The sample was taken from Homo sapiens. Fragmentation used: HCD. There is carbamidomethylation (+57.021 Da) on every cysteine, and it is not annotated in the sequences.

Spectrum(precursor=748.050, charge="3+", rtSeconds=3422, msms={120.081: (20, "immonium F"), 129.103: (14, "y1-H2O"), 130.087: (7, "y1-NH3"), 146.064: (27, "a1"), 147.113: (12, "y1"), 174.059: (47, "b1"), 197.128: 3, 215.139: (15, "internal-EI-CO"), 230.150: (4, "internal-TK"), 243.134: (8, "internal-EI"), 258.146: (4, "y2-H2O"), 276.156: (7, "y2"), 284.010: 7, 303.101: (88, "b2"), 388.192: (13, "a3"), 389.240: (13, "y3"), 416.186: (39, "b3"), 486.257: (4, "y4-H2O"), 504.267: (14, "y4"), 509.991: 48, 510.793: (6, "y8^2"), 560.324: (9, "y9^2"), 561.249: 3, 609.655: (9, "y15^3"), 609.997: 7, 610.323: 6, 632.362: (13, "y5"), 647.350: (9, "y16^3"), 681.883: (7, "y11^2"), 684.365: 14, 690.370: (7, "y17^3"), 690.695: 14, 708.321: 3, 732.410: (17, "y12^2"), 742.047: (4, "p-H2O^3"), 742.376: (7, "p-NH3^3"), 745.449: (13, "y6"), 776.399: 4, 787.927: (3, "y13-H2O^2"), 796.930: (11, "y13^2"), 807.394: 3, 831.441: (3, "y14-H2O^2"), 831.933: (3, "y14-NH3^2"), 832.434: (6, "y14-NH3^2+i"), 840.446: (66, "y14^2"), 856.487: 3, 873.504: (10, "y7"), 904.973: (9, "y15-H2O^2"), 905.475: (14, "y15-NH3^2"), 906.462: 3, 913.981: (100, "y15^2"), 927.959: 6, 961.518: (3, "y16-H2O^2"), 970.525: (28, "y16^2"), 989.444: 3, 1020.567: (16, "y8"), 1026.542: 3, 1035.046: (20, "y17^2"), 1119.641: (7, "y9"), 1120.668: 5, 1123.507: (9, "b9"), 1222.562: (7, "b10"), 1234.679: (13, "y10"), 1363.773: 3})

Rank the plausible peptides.
#1 [Acetyl]-MEIFSETKDVFQLKDLEK (high)